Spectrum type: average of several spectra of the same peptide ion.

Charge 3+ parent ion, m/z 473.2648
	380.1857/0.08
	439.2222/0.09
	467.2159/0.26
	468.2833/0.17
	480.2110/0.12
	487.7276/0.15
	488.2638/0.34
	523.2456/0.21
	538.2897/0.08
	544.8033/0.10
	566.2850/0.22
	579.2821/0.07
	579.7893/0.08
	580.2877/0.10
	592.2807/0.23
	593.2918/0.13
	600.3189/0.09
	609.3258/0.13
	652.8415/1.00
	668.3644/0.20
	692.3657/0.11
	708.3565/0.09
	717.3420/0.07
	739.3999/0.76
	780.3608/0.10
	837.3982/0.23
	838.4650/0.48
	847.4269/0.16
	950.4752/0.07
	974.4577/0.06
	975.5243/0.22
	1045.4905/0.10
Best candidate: LSEIHVAAEHALK
Confidence in the match: near certain
PTMs: none | Chemical formula: C63H104N18O19 | Bonds covered: 9 of 12
Matched peaks:
- y4, 468.2833
- y6, 668.3644
- y7, 739.3999
- y8, 838.4650
- y9, 975.5243
- y9++, 488.2638
- y10++, 544.8033
- y11++, 609.3258
- y12++, 652.8415
- b9, 950.4752
- b11++, 579.7893
- y11-H2O++, 600.3189
- int EIH, 380.1857
- int SEIH, 467.2159
- b11++ isotope, 580.2877

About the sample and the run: Organism(s): Zea mays. Which fragmentation method? CID.